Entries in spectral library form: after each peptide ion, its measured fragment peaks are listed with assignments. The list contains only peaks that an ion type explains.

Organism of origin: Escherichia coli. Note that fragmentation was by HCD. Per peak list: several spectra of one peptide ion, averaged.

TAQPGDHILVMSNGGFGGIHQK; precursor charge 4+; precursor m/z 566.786
moz = 173.093; int = 67; id = b2
moz = 185.166; int = 24; id = LV-CO internal
moz = 200.104; int = 21; id = AQ internal
moz = 202.083; int = 10; id = SN internal
moz = 213.161; int = 12; id = LV internal
moz = 257.162; int = 14; id = y2-H2O
moz = 258.145; int = 22; id = y2-NH3
moz = 266.126; int = 16; id = HQ internal
moz = 275.172; int = 21; id = y2
moz = 301.152; int = 15; id = b3
moz = 320.184; int = 17; id = y6++
moz = 365.192; int = 17; id = GGIH internal
moz = 393.719; int = 16; id = y7++
moz = 407.169; int = 25; id = PGDH internal
moz = 412.232; int = 45; id = y3
moz = 422.229; int = 14; id = y8++
moz = 450.740; int = 13; id = y9++
moz = 520.254; int = 34; id = PGDHI internal
moz = 542.767; int = 9; id = y11-NH3++
moz = 551.281; int = 14; id = y11++
moz = 582.339; int = 20; id = y5
moz = 616.798; int = 18; id = y12++
moz = 633.339; int = 37; id = PGDHIL internal
moz = 639.360; int = 100; id = y6
moz = 786.430; int = 32; id = y7
moz = 843.446; int = 59; id = y8
moz = 900.473; int = 45; id = y9
moz = 1014.516; int = 20; id = y10
moz = 1101.549; int = 29; id = y11
moz = 1215.564; int = 10; id = y12-NH3
Confidence: confident, 99%

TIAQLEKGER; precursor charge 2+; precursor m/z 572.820
moz = 84.045; int = 6; id = imm E-H2O
moz = 84.081; int = 21; id = imm K-NH3
moz = 86.097; int = 23; id = imm L/I
moz = 101.071; int = 13; id = imm Q
moz = 102.055; int = 3; id = imm E
moz = 175.119; int = 18; id = y1
moz = 186.123; int = 5; id = KG internal
moz = 187.144; int = 100; id = a2
moz = 200.103; int = 11; id = AQ internal
moz = 215.139; int = 38; id = b2
moz = 286.176; int = 7; id = b3
moz = 344.159; int = 3; id = y3-NH3
moz = 361.182; int = 8; id = y3
moz = 366.206; int = 3; id = y6++
moz = 414.235; int = 4; id = b4
moz = 421.723; int = 6; id = y7-NH3++
moz = 430.234; int = 5; id = y7++
moz = 465.753; int = 33; id = y8++
moz = 489.277; int = 11; id = y4
moz = 522.295; int = 6; id = y9++
moz = 563.815; int = 3; id = prec-H2O++
moz = 618.319; int = 16; id = y5
moz = 731.403; int = 23; id = y6
moz = 842.438; int = 3; id = y7-NH3
moz = 859.462; int = 14; id = y7
moz = 913.472; int = 4; id = y8-NH3
moz = 930.498; int = 56; id = y8
Confidence: confident, 99%

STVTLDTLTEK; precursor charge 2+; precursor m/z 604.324
moz = 84.045; int = 25; id = imm E-H2O
moz = 84.081; int = 38; id = imm K-NH3
moz = 86.097; int = 100; id = imm L/I
moz = 102.055; int = 14; id = imm E
moz = 129.102; int = 46; id = y1-H2O
moz = 130.086; int = 8; id = y1-NH3
moz = 147.113; int = 16; id = y1
moz = 161.092; int = 22; id = a2
moz = 171.076; int = 21; id = b2-H2O
moz = 189.087; int = 31; id = b2
moz = 270.145; int = 26; id = b3-H2O
moz = 276.155; int = 7; id = y2
moz = 371.192; int = 8; id = b4-H2O
moz = 377.202; int = 18; id = y3
moz = 451.747; int = 27; id = y8-H2O++
moz = 490.288; int = 6; id = y4
moz = 501.281; int = 13; id = y9-H2O++
moz = 591.334; int = 16; id = y5
moz = 706.363; int = 29; id = y6
moz = 819.446; int = 31; id = y7
moz = 920.495; int = 70; id = y8
moz = 1019.567; int = 30; id = y9
Confidence: confident, 99%

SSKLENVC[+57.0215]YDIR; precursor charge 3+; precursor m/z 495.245
moz = 133.043; int = 25; id = imm C(cam)
moz = 136.076; int = 33; id = imm Y
moz = 147.077; int = 5; id = a2
moz = 158.092; int = 5; id = y1-NH3
moz = 175.119; int = 37; id = y1
moz = 271.177; int = 5; id = y2-NH3
moz = 288.203; int = 100; id = y2
moz = 398.244; int = 5; id = b4-H2O
moz = 403.231; int = 22; id = y3
moz = 416.253; int = 7; id = b4
moz = 439.128; int = 5; id = C[+57.0215]YD internal
moz = 545.294; int = 8; id = b5
moz = 566.294; int = 31; id = y4
moz = 642.310; int = 8; id = b6-NH3
moz = 659.337; int = 22; id = b6
moz = 726.324; int = 45; id = y5
moz = 758.405; int = 7; id = b7
Confidence: confident, 99%

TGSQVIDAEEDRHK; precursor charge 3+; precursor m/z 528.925
moz = 101.071; int = 32; id = imm Q
moz = 102.055; int = 41; id = imm E
moz = 110.072; int = 43; id = imm H
moz = 129.102; int = 100; id = y1-H2O
moz = 130.087; int = 31; id = y1-NH3
moz = 131.081; int = 32; id = a2
moz = 147.113; int = 49; id = y1
moz = 159.077; int = 60; id = b2
moz = 315.167; int = 14; id = SQV internal
moz = 442.715; int = 26; id = y7++
moz = 500.230; int = 21; id = y8++
moz = 522.923; int = 24; id = prec-H2O+++
moz = 547.762; int = 17; id = y9-H2O++
moz = 556.770; int = 48; id = y9++
moz = 606.303; int = 52; id = y10++
moz = 661.820; int = 26; id = y11-NH3++
moz = 670.333; int = 15; id = y11++
moz = 713.852; int = 21; id = y12++
moz = 714.353; int = 25; id = y12++ 13C
moz = 742.359; int = 27; id = y13++
moz = 884.426; int = 19; id = y7
moz = 999.446; int = 34; id = y8
moz = 1112.530; int = 19; id = y9
Confidence: confident, 99%

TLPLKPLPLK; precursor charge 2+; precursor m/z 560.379
moz = 84.081; int = 10; id = imm K-NH3
moz = 86.097; int = 28; id = imm L/I
moz = 129.102; int = 33; id = y1-H2O
moz = 130.086; int = 9; id = y1-NH3
moz = 147.113; int = 21; id = y1
moz = 187.144; int = 100; id = a2
moz = 197.128; int = 3; id = b2-H2O
moz = 215.139; int = 23; id = b2
moz = 242.186; int = 4; id = y2-H2O
moz = 260.197; int = 4; id = y2
moz = 308.197; int = 1; id = PLP internal
moz = 348.244; int = 2; id = y6++
moz = 357.250; int = 17; id = y3
moz = 421.281; int = 2; id = PLPL internal
moz = 453.313; int = 74; id = y8++
moz = 470.334; int = 1; id = y4
moz = 509.855; int = 3; id = y9++
moz = 567.386; int = 32; id = y5
moz = 695.481; int = 16; id = y6
moz = 808.565; int = 9; id = y7
moz = 905.618; int = 50; id = y8
Confidence: confident, 99%